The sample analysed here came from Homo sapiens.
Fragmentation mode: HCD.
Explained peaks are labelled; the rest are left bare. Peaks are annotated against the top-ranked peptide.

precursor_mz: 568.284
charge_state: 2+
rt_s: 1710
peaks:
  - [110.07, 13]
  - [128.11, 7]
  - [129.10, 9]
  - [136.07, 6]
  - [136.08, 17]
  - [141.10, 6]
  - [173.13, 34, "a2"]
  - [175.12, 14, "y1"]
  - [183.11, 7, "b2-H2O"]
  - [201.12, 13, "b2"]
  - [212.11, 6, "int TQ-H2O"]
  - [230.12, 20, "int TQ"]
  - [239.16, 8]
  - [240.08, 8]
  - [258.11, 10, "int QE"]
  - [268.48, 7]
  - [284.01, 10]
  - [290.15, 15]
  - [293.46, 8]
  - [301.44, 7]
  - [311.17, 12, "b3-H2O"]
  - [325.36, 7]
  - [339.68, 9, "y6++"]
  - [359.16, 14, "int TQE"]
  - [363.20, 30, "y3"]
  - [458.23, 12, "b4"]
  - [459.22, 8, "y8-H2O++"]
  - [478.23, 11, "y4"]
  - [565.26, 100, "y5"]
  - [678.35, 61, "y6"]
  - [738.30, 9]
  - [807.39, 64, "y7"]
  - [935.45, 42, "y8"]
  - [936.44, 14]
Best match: VTQEISDSTR, probability 99%
Molecular formula: C45H78N14O20
Theoretical neutral mass: 1134.5517 Da
Intensity explained: 76%
Bond coverage: 7 of 9
Species: Homo sapiens
Precursor neutral mass: 1134.553 Da